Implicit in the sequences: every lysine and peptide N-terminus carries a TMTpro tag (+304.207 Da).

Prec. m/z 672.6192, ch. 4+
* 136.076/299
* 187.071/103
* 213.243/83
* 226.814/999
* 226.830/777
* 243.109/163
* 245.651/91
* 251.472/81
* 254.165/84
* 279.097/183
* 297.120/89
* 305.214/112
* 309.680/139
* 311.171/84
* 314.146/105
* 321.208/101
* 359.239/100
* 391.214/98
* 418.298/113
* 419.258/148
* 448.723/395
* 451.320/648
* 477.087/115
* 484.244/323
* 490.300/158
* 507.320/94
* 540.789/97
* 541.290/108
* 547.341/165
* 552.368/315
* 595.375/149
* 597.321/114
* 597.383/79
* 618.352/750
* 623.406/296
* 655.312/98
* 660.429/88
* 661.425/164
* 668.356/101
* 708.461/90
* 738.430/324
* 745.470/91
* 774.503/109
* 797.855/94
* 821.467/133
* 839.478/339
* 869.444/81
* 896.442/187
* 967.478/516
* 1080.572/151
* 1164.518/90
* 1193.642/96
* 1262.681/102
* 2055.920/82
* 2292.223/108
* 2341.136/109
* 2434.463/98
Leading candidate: NAQYDALLNQATQITDATK, probability 99%
Calculated mass: 2686.4423 Da; Precursor mass error: +2.0 ppm; Share of listed intensity explained: 47%; Backbone bonds with an ion: 12 of 18; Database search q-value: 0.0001; Neutral mass: 2686.448 Da
Fragment annotation:
* 136.076/299 = imm(Y)
* 187.071/103 = internal DA
* 213.243/83 = ?
* 226.814/999 = ?
* 226.830/777 = ?
* 243.109/163 = internal NQ
* 245.651/91 = ?
* 251.472/81 = ?
* 254.165/84 = ?
* 279.097/183 = internal YD
* 297.120/89 = ?
* 305.214/112 = tag ion
* 309.680/139 = ?
* 311.171/84 = ?
* 314.146/105 = internal NQA
* 321.208/101 = ?
* 359.239/100 = ?
* 391.214/98 = ?
* 418.298/113 = ?
* 419.258/148 = b1
* 448.723/395 = ?
* 451.320/648 = y1
* 477.087/115 = ?
* 484.244/323 = ?
* 490.300/158 = b2
* 507.320/94 = ?
* 540.789/97 = ?
* 541.290/108 = ?
* 547.341/165 = ?
* 552.368/315 = y2
* 595.375/149 = ?
* 597.321/114 = ?
* 597.383/79 = ?
* 618.352/750 = b3
* 623.406/296 = y3
* 655.312/98 = ?
* 660.429/88 = ?
* 661.425/164 = ?
* 668.356/101 = parent-NH3++++
* 708.461/90 = ?
* 738.430/324 = y4
* 745.470/91 = ?
* 774.503/109 = ?
* 797.855/94 = ?
* 821.467/133 = y5-H2O
* 839.478/339 = y5
* 869.444/81 = ?
* 896.442/187 = b5
* 967.478/516 = b6
* 1080.572/151 = b7
* 1164.518/90 = ?
* 1193.642/96 = b8
* 1262.681/102 = ?
* 2055.920/82 = ?
* 2292.223/108 = ?
* 2341.136/109 = ?
* 2434.463/98 = ?

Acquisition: Digested with trypsin. What were the spectra measured on? Orbitrap Fusion Lumos.